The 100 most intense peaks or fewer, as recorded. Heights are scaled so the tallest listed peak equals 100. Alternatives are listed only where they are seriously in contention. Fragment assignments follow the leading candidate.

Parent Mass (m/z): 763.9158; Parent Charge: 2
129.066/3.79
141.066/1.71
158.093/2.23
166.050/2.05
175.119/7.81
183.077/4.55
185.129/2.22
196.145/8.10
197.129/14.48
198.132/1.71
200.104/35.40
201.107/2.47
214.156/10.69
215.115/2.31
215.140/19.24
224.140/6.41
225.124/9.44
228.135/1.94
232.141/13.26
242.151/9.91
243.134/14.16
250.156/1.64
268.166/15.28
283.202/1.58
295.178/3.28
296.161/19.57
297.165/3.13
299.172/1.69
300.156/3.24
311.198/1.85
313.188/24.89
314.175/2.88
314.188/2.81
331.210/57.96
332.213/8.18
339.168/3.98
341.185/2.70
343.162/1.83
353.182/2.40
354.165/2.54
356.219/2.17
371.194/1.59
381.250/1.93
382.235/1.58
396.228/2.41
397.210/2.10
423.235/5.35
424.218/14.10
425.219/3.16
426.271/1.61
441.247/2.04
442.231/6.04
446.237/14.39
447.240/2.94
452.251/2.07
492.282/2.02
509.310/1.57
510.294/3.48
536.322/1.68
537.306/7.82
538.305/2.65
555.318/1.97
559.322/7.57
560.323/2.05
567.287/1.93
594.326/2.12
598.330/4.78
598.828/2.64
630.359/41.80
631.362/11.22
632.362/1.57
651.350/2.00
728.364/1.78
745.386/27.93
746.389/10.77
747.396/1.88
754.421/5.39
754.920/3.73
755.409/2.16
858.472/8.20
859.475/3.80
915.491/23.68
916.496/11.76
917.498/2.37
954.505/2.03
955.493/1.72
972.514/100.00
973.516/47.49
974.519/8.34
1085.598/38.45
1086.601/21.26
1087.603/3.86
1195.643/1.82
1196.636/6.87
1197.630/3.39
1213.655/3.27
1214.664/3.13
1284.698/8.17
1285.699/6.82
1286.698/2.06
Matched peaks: y1-NH3 (158.093) | y1 (175.119) | LA internal (185.129) | AQ internal (200.104) | AQ internal isotope (201.107) | a2 (214.156) | y2-NH3 (215.115) | b2-H2O (224.140) | b2-NH3 (225.124) | LGG internal (228.135) | y2 (232.141) | b2 (242.151) | b3-H2O (295.178) | b3-NH3 (296.161) | b3-NH3 isotope (297.165) | QLG internal (299.172) | LDA internal (300.156) | b3 (313.188) | y3 (331.210) | y3 isotope (332.213) | GGLD internal (343.162) | b4-H2O (423.235) | b4-NH3 (424.218) | b4-NH3 isotope (425.219) | LAQL internal (426.271) | b4 (441.247) | y4 (446.237) | y4 isotope (447.240) | b5-H2O (536.322) | b5-NH3 (537.306) | b5-NH3 isotope (538.305) | y5 (559.322) | y5 isotope (560.323) | b6-NH3 (594.326) | y12-H2O^2 (598.330) | y12-H2O^2 isotope (598.828) | y6 (630.359) | y6 isotope (631.362) | y6 2nd isotope (632.362) | b7-NH3 (651.350) | y7-NH3 (728.364) | y7 (745.386) | y7 isotope (746.389) | y7 2nd isotope (747.396) | precursor-H2O^2 (754.421) | precursor-H2O^2 isotope (754.920) | y8 (858.472) | y8 isotope (859.475) | y9 (915.491) | y9 isotope (916.496) | y9 2nd isotope (917.498) | y10-H2O (954.505) | y10-NH3 (955.493) | y10 (972.514) | y10 isotope (973.516) | y10 2nd isotope (974.519) | y11 (1085.598) | y11 isotope (1086.601) | y11 2nd isotope (1087.603) | b12 (1195.643) | y12-NH3 (1196.636) | y12-NH3 isotope (1197.630) | y12 (1213.655) | y12 isotope (1214.664) | y13 (1284.698) | y13 isotope (1285.699) | y13 2nd isotope (1286.698)
Match: QLAQLGGLDALDVGR picked at isotope +1 [90%]
Species: Homo sapiens
Neutral mass: 1525.817 Da (M+1 peak)

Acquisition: Sample source (organism): Homo sapiens. Protein cleavage by trypsin. Which fragmentation method? HCD.